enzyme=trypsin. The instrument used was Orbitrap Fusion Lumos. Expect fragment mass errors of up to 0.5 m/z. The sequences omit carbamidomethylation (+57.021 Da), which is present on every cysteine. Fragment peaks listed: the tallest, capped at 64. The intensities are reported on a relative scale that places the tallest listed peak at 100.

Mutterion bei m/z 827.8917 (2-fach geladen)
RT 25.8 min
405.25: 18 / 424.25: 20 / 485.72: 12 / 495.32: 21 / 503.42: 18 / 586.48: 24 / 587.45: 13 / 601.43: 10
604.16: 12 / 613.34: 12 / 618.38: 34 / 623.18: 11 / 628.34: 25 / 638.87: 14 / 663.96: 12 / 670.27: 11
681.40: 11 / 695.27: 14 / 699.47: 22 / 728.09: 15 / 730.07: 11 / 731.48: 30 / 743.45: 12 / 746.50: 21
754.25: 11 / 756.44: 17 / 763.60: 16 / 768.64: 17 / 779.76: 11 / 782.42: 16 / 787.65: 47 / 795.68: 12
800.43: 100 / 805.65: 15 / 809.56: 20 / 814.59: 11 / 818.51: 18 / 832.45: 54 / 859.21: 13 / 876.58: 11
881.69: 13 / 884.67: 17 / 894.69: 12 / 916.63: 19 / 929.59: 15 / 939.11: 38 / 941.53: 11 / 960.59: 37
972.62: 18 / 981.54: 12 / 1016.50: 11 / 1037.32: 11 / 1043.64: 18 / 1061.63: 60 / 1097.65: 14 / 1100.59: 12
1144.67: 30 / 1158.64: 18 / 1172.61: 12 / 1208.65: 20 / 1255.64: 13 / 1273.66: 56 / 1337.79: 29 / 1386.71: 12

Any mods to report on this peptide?
Yes; oxidation on M3 and oxidation on M5.

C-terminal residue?
Residue: arginine (R).

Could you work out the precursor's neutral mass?
1653.769 Da, found by subtracting 1.00728 from the m/z and multiplying the difference by 2.

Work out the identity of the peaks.
405.25 y3 +TER
618.38 y5 +NV
731.48 y6 +L
832.45 y7 +T
960.59 y8 +Q
1061.63 y9 +T
1208.65 y10 +M(ox)
1337.79 y11 +E
695.27 b6
1043.64 y9-H2O

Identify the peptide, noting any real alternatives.
VAM(ox)EM(ox)TQTLNVTER - 99%

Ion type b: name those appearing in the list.
b6.

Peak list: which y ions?
y3, y5, y6, y7, y8, y9, y10 and y11.

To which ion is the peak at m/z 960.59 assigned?
The ion y8 accounts for m/z 960.59: the last 8 residues (QTLNVTER), charge 1+.

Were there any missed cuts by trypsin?
Missed cleavages: none.